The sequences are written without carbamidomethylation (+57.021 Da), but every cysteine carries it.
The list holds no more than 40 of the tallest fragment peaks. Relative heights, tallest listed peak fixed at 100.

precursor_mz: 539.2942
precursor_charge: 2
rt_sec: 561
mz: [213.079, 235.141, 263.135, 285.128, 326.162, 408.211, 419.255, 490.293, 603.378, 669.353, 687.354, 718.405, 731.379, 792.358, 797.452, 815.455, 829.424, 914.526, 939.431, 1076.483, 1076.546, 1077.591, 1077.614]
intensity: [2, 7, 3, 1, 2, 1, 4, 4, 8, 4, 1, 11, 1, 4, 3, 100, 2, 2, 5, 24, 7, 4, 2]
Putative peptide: YVPDLASGKK
Match probability: 99%
Mods: none
Neutral mass: 1076.574 Da
Order not fixed by the main ion series: S7-K10
Marked peaks: 419.255 is y4; 490.293 is y5; 603.378 is y6; 718.405 is y7; 815.455 is y8; 914.526 is y9; 263.135 is b2; 797.452 is y8-H2O; 235.141 is a2; 1077.591 is parent

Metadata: The protease here was trypsin.